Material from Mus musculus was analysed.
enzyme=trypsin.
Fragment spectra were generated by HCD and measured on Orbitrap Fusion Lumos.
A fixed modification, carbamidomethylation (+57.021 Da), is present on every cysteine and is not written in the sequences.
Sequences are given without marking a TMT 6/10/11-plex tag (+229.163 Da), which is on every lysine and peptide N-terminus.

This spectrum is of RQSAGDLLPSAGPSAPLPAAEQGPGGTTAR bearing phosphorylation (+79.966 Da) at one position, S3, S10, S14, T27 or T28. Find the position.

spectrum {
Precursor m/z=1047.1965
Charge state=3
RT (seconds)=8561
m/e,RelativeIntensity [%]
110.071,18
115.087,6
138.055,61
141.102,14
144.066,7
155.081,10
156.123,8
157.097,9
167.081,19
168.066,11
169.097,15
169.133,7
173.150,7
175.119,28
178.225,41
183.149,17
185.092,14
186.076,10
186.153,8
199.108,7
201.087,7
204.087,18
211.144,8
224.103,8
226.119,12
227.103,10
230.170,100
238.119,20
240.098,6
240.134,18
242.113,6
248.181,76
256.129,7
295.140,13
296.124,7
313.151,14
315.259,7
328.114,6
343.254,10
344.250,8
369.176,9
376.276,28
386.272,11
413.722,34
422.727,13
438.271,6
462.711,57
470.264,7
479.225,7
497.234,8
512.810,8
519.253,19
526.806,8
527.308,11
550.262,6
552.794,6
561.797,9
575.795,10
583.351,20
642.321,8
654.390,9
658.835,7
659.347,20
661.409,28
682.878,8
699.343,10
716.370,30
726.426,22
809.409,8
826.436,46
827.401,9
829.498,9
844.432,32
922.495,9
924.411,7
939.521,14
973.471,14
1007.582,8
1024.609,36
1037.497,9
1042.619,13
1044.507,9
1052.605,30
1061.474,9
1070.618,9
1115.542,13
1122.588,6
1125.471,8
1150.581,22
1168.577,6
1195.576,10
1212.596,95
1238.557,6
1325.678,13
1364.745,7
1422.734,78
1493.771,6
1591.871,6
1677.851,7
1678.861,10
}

Judged by b6²⁺ at 462.711, b7²⁺ at 519.253 and b8 at 1150.581, the fit is to S3 and not to S10. With the modification on S3 there is a fit to b6²⁺ at 462.711, b7²⁺ at 519.253 and b8 at 1150.581; with it on S14 there is not. A fit to b6²⁺ at 462.711, y13 at 1212.596 and y15 at 1422.734 is obtained with S3 and not with T27. The modified residue is S3: RQS[Phospho]AGDLLPSAGPSAPLPAAEQGPGGTTAR.

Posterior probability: 99%
Peak assignments: 141.10 int AP-CO, 155.08 int GP, 157.10 int PS-CO, 167.08 int PS-H2O, 169.10 int AP, 175.12 y1, 183.15 int LP-CO, 185.09 int PS, 201.09 int AE, 211.14 int LP, 224.10 int GPS-H2O, 226.12 int AGP, 230.17 tag ion, 238.12 int PSA-H2O, 240.13 int PAA, 242.11 int GPS, 256.13 int PSA, 313.15 int PSAG, 369.18 int PAAE, 386.27 b1, 413.72 b6-H3PO4²⁺, 462.71 b6²⁺, 470.26 b7-H3PO4²⁺, 497.23 int PAAEQ, 519.25 b7²⁺, 526.81 b8-H3PO4²⁺, 575.80 b8²⁺, 583.35 b3-H3PO4, 642.32 y7-NH3, 654.39 b4-H3PO4, 658.84 b10-H2O²⁺, 659.35 y7, 682.88 b12-H3PO4²⁺, 699.34 y8-NH3, 716.37 y8, 826.44 b6-H3PO4, 827.40 y9-NH3, 844.43 y9, 924.41 b6, 939.52 b7-H3PO4, 973.47 y10, 1037.50 b7, 1044.51 y11, 1052.61 b8-H3PO4, 1115.54 y12, 1122.59 a8, 1150.58 b8, 1195.58 y13-NH3, 1212.60 y13, 1325.68 y14, 1364.75 b12-H3PO4, 1422.73 y15, 1493.77 y16, 1677.85 y18, 1678.86 y18 isotope